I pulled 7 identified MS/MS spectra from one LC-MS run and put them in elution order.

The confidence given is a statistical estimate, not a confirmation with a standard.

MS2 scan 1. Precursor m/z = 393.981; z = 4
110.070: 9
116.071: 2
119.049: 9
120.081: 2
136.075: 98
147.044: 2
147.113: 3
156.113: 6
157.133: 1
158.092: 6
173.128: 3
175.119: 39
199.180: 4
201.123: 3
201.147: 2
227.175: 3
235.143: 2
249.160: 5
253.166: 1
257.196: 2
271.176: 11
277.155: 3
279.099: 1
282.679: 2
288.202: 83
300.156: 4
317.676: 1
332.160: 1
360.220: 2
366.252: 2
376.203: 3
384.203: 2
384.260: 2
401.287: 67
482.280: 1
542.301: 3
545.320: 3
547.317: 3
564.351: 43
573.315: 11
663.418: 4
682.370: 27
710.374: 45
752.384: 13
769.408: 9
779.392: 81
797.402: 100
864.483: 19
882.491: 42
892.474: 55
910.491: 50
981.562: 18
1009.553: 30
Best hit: YGRPVHSLVYLLR
Estimated probability: 0.99
Other candidates: -
Elemental formula: C74H117N21O17
Species: Sordaria macrospora
Marked peaks:
110.070: 9 = imm H
116.071: 2 = ?
119.049: 9 = ?
120.081: 2 = ?
136.075: 98 = imm Y
147.044: 2 = ?
147.113: 3 = ?
156.113: 6 = ?
157.133: 1 = ?
158.092: 6 = y1-NH3
173.128: 3 = int. SL-CO
175.119: 39 = y1
199.180: 4 = int. LL-CO
201.123: 3 = int. SL
201.147: 2 = y3++
227.175: 3 = int. LL
235.143: 2 = ?
249.160: 5 = int. YL-CO
253.166: 1 = ?
257.196: 2 = ?
271.176: 11 = y2-NH3
277.155: 3 = int. YL
279.099: 1 = ?
282.679: 2 = y4++
288.202: 83 = y2
300.156: 4 = ?
317.676: 1 = ?
332.160: 1 = ?
360.220: 2 = ?
366.252: 2 = ?
376.203: 3 = ?
384.203: 2 = ?
384.260: 2 = y3-NH3
401.287: 67 = y3
482.280: 1 = ?
542.301: 3 = ?
545.320: 3 = a5
547.317: 3 = ?
564.351: 43 = y4
573.315: 11 = b5
663.418: 4 = y5
682.370: 27 = ?
710.374: 45 = b6
752.384: 13 = ?
769.408: 9 = a7
779.392: 81 = b7-H2O
797.402: 100 = b7
864.483: 19 = ?
882.491: 42 = a8
892.474: 55 = b8-H2O
910.491: 50 = b8
981.562: 18 = a9
1009.553: 30 = b9

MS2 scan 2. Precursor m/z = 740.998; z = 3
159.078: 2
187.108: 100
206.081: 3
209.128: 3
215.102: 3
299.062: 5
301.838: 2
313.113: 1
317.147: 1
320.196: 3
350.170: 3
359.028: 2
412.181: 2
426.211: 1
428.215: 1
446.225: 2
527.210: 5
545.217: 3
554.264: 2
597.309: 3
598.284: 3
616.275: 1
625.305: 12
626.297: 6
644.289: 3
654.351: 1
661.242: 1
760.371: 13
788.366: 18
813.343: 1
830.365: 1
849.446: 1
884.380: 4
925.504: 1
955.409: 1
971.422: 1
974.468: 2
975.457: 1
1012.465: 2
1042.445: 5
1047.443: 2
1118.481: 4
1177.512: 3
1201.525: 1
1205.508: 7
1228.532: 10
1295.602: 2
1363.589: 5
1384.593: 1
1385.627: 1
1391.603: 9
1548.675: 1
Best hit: DVDGTGVWSAGSDPRGDGAAYPA
Estimated probability: 0.90
Other candidates: -
Elemental formula: C94H137N27O36
Species: Sordaria macrospora
Marked peaks:
159.078: 2 = ?
187.108: 100 = y2
206.081: 3 = ?
209.128: 3 = ?
215.102: 3 = b2
299.062: 5 = ?
301.838: 2 = ?
313.113: 1 = ?
317.147: 1 = ?
320.196: 3 = ?
350.170: 3 = y3
359.028: 2 = ?
412.181: 2 = ?
426.211: 1 = int. DPRG
428.215: 1 = ?
446.225: 2 = ?
527.210: 5 = b6-H2O
545.217: 3 = b6
554.264: 2 = int. PRGDGA
597.309: 3 = ?
598.284: 3 = ?
616.275: 1 = ?
625.305: 12 = ?
626.297: 6 = ?
644.289: 3 = b7
654.351: 1 = ?
661.242: 1 = ?
760.371: 13 = ?
788.366: 18 = ?
813.343: 1 = ?
830.365: 1 = b8
849.446: 1 = ?
884.380: 4 = ?
925.504: 1 = ?
955.409: 1 = ?
971.422: 1 = ?
974.468: 2 = y10
975.457: 1 = ?
1012.465: 2 = ?
1042.445: 5 = ?
1047.443: 2 = ?
1118.481: 4 = ?
1177.512: 3 = ?
1201.525: 1 = ?
1205.508: 7 = ?
1228.532: 10 = ?
1295.602: 2 = ?
1363.589: 5 = ?
1384.593: 1 = ?
1385.627: 1 = ?
1391.603: 9 = y15
1548.675: 1 = ?

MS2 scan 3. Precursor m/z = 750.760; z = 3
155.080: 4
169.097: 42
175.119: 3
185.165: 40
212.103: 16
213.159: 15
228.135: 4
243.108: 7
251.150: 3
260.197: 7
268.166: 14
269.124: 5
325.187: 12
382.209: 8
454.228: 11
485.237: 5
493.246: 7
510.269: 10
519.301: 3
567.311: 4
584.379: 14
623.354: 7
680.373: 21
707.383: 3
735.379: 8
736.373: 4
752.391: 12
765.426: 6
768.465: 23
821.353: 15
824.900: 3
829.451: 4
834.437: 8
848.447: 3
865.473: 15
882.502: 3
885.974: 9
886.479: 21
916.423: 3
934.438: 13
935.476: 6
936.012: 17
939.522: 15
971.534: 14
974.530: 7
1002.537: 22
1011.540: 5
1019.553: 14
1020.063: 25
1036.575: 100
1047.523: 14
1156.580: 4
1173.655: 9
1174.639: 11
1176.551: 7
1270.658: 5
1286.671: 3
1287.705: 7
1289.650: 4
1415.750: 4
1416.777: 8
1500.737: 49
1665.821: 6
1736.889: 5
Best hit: IVPAVNQIELHPGNPSPNLLK
Estimated probability: 0.99
Other candidates: -
Elemental formula: C102H168N28O29
Species: Sordaria macrospora
Marked peaks:
155.080: 4 = ?
169.097: 42 = ?
175.119: 3 = ?
185.165: 40 = a2
212.103: 16 = ?
213.159: 15 = b2
228.135: 4 = ?
243.108: 7 = ?
251.150: 3 = ?
260.197: 7 = y2
268.166: 14 = int. VPA
269.124: 5 = int. PGN
325.187: 12 = int. PNL
382.209: 8 = int. PAVN
454.228: 11 = ?
485.237: 5 = int. NQIE
493.246: 7 = ?
510.269: 10 = int. PAVNQ
519.301: 3 = ?
567.311: 4 = ?
584.379: 14 = y5
623.354: 7 = int. PAVNQI
680.373: 21 = ?
707.383: 3 = ?
735.379: 8 = ?
736.373: 4 = ?
752.391: 12 = ?
765.426: 6 = ?
768.465: 23 = y7
821.353: 15 = ?
824.900: 3 = ?
829.451: 4 = ?
834.437: 8 = ?
848.447: 3 = ?
865.473: 15 = y8-NH3
882.502: 3 = y8
885.974: 9 = y16++
886.479: 21 = ?
916.423: 3 = ?
934.438: 13 = ?
935.476: 6 = ?
936.012: 17 = ?
939.522: 15 = y9
971.534: 14 = ?
974.530: 7 = ?
1002.537: 22 = ?
1011.540: 5 = ?
1019.553: 14 = y19++
1020.063: 25 = y19++ iso1
1036.575: 100 = y10
1047.523: 14 = ?
1156.580: 4 = ?
1173.655: 9 = y11
1174.639: 11 = ?
1176.551: 7 = ?
1270.658: 5 = ?
1286.671: 3 = ?
1287.705: 7 = ?
1289.650: 4 = ?
1415.750: 4 = y13
1416.777: 8 = ?
1500.737: 49 = ?
1665.821: 6 = ?
1736.889: 5 = ?

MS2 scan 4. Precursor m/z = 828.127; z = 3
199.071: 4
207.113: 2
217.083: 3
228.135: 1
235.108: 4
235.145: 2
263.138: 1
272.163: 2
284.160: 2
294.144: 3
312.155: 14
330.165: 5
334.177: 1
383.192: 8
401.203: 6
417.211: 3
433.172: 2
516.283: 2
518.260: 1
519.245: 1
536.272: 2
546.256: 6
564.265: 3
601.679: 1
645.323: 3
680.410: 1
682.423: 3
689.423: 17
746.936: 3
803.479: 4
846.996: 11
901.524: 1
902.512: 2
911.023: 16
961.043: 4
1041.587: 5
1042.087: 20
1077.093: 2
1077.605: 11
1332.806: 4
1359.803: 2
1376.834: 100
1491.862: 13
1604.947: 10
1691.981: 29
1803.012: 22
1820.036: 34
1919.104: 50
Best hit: ESIAYVQSIDPTGAIVRPVITPR
Estimated probability: 0.90
Other candidates: -
Elemental formula: C111H184N30O34
Species: Sordaria macrospora
Marked peaks:
199.071: 4 = b2-H2O
207.113: 2 = int. AY-CO
217.083: 3 = b2
228.135: 1 = int. VQ
235.108: 4 = int. AY
235.145: 2 = y4-NH3++
263.138: 1 = int. YV
272.163: 2 = ?
284.160: 2 = ?
294.144: 3 = ?
312.155: 14 = b3-H2O
330.165: 5 = b3
334.177: 1 = int. AYV
383.192: 8 = b4-H2O
401.203: 6 = b4
417.211: 3 = ?
433.172: 2 = ?
516.283: 2 = ?
518.260: 1 = ?
519.245: 1 = ?
536.272: 2 = a5
546.256: 6 = b5-H2O
564.265: 3 = b5
601.679: 1 = ?
645.323: 3 = b6-H2O
680.410: 1 = y13-NH3++
682.423: 3 = y6
689.423: 17 = ?
746.936: 3 = ?
803.479: 4 = ?
846.996: 11 = ?
901.524: 1 = y17-H2O++
902.512: 2 = ?
911.023: 16 = ?
961.043: 4 = ?
1041.587: 5 = y19++
1042.087: 20 = ?
1077.093: 2 = ?
1077.605: 11 = ?
1332.806: 4 = ?
1359.803: 2 = y13-NH3
1376.834: 100 = y13
1491.862: 13 = y14
1604.947: 10 = y15
1691.981: 29 = y16
1803.012: 22 = y17-NH3
1820.036: 34 = y17
1919.104: 50 = y18

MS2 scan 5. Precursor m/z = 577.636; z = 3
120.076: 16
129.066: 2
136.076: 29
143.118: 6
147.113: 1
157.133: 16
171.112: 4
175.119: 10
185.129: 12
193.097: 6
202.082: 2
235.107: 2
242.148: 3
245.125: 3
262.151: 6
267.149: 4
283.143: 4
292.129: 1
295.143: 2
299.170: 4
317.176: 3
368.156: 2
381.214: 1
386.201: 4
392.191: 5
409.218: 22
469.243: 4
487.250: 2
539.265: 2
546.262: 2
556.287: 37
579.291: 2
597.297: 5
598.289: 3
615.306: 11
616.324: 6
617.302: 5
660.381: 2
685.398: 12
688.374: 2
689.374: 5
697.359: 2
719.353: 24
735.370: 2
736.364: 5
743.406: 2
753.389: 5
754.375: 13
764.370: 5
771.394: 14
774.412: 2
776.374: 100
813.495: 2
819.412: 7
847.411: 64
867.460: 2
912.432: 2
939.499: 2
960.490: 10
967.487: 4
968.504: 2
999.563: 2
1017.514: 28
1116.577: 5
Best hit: LANSTQVGLAGYFFSR
Estimated probability: 0.99
Other candidates: -
Elemental formula: C79H119N21O23
Species: Sordaria macrospora
Marked peaks:
120.076: 16 = ?
129.066: 2 = int. AG
136.076: 29 = imm Y
143.118: 6 = int. GL-CO
147.113: 1 = ?
157.133: 16 = a2
171.112: 4 = int. GL
175.119: 10 = y1
185.129: 12 = b2
193.097: 6 = ?
202.082: 2 = int. NS
235.107: 2 = int. FS
242.148: 3 = int. GLA
245.125: 3 = y2-NH3
262.151: 6 = y2
267.149: 4 = int. FF-CO
283.143: 4 = ?
292.129: 1 = int. AGY
295.143: 2 = int. FF
299.170: 4 = b3
317.176: 3 = ?
368.156: 2 = ?
381.214: 1 = ?
386.201: 4 = b4
392.191: 5 = y3-NH3
409.218: 22 = y3
469.243: 4 = b5-H2O
487.250: 2 = b5
539.265: 2 = y4-NH3
546.262: 2 = ?
556.287: 37 = y4
579.291: 2 = ?
597.297: 5 = b6-H2O
598.289: 3 = b6-NH3
615.306: 11 = b6
616.324: 6 = ?
617.302: 5 = ?
660.381: 2 = ?
685.398: 12 = ?
688.374: 2 = ?
689.374: 5 = ?
697.359: 2 = b7-NH3
719.353: 24 = y5
735.370: 2 = ?
736.364: 5 = ?
743.406: 2 = a8
753.389: 5 = b8-H2O
754.375: 13 = b8-NH3
764.370: 5 = ?
771.394: 14 = b8
774.412: 2 = ?
776.374: 100 = y6
813.495: 2 = ?
819.412: 7 = ?
847.411: 64 = y7
867.460: 2 = b9-NH3
912.432: 2 = ?
939.499: 2 = ?
960.490: 10 = y8
967.487: 4 = ?
968.504: 2 = ?
999.563: 2 = ?
1017.514: 28 = y9
1116.577: 5 = y10

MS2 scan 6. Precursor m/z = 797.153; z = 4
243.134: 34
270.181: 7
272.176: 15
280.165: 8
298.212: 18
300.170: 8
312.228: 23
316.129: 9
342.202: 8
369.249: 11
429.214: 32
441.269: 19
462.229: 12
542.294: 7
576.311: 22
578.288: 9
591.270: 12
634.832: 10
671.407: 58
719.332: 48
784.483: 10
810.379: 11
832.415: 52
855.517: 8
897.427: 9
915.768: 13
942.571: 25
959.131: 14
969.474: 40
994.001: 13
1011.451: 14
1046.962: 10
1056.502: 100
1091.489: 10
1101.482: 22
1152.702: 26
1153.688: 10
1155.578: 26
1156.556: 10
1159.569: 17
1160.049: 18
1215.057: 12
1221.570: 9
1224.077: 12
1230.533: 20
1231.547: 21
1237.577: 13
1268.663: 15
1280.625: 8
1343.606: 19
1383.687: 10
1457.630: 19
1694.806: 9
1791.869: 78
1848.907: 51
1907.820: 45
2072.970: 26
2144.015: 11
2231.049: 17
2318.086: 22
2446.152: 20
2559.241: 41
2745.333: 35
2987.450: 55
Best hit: VVLEWLQSSASHGPPVDDIVSHLQESAER
Estimated probability: 0.99
Other candidates: -
Elemental formula: C139H217N39O47
Species: Sordaria macrospora
Marked peaks:
243.134: 34 = int. LE
270.181: 7 = ?
272.176: 15 = int. WL-CO
280.165: 8 = ?
298.212: 18 = ?
300.170: 8 = int. WL
312.228: 23 = b3
316.129: 9 = int. EW
342.202: 8 = int. VLE
369.249: 11 = ?
429.214: 32 = int. LEW
441.269: 19 = b4
462.229: 12 = y4
542.294: 7 = int. LEWL
576.311: 22 = ?
578.288: 9 = y10++
591.270: 12 = y5
634.832: 10 = y11++
671.407: 58 = ?
719.332: 48 = y6
784.483: 10 = ?
810.379: 11 = ?
832.415: 52 = y7
855.517: 8 = ?
897.427: 9 = ?
915.768: 13 = y25+++
942.571: 25 = ?
959.131: 14 = ?
969.474: 40 = y8
994.001: 13 = ?
1011.451: 14 = ?
1046.962: 10 = ?
1056.502: 100 = y9
1091.489: 10 = ?
1101.482: 22 = ?
1152.702: 26 = ?
1153.688: 10 = ?
1155.578: 26 = y10
1156.556: 10 = ?
1159.569: 17 = y22++
1160.049: 18 = ?
1215.057: 12 = y23-NH3++
1221.570: 9 = ?
1224.077: 12 = ?
1230.533: 20 = ?
1231.547: 21 = ?
1237.577: 13 = ?
1268.663: 15 = y11
1280.625: 8 = ?
1343.606: 19 = ?
1383.687: 10 = y12
1457.630: 19 = ?
1694.806: 9 = y15
1791.869: 78 = y16
1848.907: 51 = y17
1907.820: 45 = ?
2072.970: 26 = y19
2144.015: 11 = y20
2231.049: 17 = y21
2318.086: 22 = y22
2446.152: 20 = y23
2559.241: 41 = y24
2745.333: 35 = y25
2987.450: 55 = y27

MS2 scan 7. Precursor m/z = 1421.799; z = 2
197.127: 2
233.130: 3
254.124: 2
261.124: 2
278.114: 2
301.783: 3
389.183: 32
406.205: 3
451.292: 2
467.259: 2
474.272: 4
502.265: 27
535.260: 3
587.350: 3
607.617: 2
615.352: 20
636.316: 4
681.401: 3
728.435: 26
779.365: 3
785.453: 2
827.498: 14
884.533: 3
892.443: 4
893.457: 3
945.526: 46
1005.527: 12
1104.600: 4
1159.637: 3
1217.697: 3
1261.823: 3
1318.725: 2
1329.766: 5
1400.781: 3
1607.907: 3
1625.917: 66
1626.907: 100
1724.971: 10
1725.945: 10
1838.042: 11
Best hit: GYGIPYQIILVPQAGITLPVLTTGTEK
Estimated probability: 0.90
Other candidates: -
Elemental formula: C133H216N30O38
Species: Sordaria macrospora
Marked peaks:
197.127: 2 = ?
233.130: 3 = ?
254.124: 2 = ?
261.124: 2 = ?
278.114: 2 = b3
301.783: 3 = ?
389.183: 32 = ?
406.205: 3 = ?
451.292: 2 = ?
467.259: 2 = int. PQAGI
474.272: 4 = ?
502.265: 27 = int. IPYQ
535.260: 3 = y5
587.350: 3 = ?
607.617: 2 = ?
615.352: 20 = ?
636.316: 4 = y6
681.401: 3 = ?
728.435: 26 = ?
779.365: 3 = b7
785.453: 2 = ?
827.498: 14 = ?
884.533: 3 = ?
892.443: 4 = b8
893.457: 3 = ?
945.526: 46 = y9
1005.527: 12 = b9
1104.600: 4 = ?
1159.637: 3 = y11
1217.697: 3 = b11
1261.823: 3 = ?
1318.725: 2 = ?
1329.766: 5 = y13
1400.781: 3 = y14
1607.907: 3 = y16-H2O
1625.917: 66 = y16
1626.907: 100 = y16 iso1
1724.971: 10 = y17
1725.945: 10 = ?
1838.042: 11 = y18

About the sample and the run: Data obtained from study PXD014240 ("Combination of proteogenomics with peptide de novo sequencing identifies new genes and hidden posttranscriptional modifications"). The material is from Sordaria macrospora. For digestion, trypsin was used.